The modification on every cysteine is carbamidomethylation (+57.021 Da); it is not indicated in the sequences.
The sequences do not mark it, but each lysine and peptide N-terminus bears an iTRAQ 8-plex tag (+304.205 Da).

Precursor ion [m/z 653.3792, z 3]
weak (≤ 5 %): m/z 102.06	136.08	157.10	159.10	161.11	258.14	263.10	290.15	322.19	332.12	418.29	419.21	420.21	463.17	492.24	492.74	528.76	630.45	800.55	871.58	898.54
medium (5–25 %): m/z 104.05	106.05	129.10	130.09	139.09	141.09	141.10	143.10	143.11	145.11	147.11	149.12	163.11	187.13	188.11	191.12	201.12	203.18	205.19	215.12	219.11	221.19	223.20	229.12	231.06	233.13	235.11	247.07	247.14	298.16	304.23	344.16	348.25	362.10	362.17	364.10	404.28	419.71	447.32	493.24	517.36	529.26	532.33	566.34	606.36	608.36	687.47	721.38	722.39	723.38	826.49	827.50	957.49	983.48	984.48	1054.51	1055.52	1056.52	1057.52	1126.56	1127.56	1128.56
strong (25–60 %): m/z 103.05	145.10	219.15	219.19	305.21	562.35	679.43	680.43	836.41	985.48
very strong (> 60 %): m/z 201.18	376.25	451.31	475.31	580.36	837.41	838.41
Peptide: VIIGLAFDCVDK
Match probability: 0.90
PTMs: only the fixed ones | Molecular formula: C75[13C]14H148N20[15N]2O24S | Mass error: -0.5 ppm | Share of listed intensity explained: 11% | Source protein: Nidogen-1 (NID1, P14543) | Position in protein: 979-990 | Taxon: Homo sapiens | Measured neutral mass: 1957.116 Da
Marked peaks: 305.21 [intact tag], 404.28 [b1], 451.31 [y1], 517.36 [b2], 566.34 [y2], 630.45 [b3], 687.47 [b4], 721.38 [y10++], 800.55 [b5], 871.58 [b6]

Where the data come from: Biological source: Homo sapiens. The study looks for proteins that differ in uterosacral ligament connective tissue between women with pelvic organ prolapse and control women. Tissue from four prolapse patients and four controls was labelled with iTRAQ, and the labelled samples were pooled and analysed together; candidates were checked by western blot. Sample conditions: material: uterosacral ligament connective tissue. Protease: trypsin. The instrument in this experiment was Q Exactive.